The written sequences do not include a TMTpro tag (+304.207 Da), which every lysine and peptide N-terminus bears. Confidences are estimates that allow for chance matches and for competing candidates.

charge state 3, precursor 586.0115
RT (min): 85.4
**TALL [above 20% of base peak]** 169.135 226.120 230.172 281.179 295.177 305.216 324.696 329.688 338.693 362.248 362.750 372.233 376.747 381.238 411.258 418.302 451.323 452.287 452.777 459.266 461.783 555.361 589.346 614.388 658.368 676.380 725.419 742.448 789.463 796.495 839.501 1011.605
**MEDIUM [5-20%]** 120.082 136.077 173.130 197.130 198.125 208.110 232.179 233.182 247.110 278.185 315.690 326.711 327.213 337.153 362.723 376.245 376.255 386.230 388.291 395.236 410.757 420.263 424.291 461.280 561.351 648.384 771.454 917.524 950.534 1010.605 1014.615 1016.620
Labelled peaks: [(451.323, "y1"), (614.388, "y2"), (742.448, "y3"), (839.501, "y4"), (452.287, "b1"), (589.346, "b2"), (295.177, "b2 2+"), (676.380, "b3"), (338.693, "b3 2+"), (789.463, "b4"), (395.236, "b4 2+"), (917.524, "b5"), (459.266, "b5 2+"), (725.419, "y3-NH3"), (950.534, "y5-NH3"), (658.368, "b3-H2O"), (329.688, "b3-H2O 2+"), (771.454, "b4-H2O"), (386.230, "b4-H2O 2+"), (424.291, "a1"), (561.351, "a2"), (648.384, "a3"), (198.125, "int. QP-CO"), (226.120, "int. QP"), (120.082, "imm F"), (136.077, "imm Y"), (305.216, "tag ion")]
Rank 1: FHSIQPQYK
Confidence: 99%
Molecular formula: C70[13C]14H128N16[15N]4O20
Mass error: +9.2 ppm
Bonds covered: 8 of 8
Neutral mass: 1755.013 Da

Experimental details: The biological material was derived from Mus musculus. Recorded for this sample: run type: fraction series; material: hippocampus; fraction: 14. Enzymatic digestion was performed using trypsin. Instrument used: Orbitrap Exploris 480. Fragmentation used: HCD.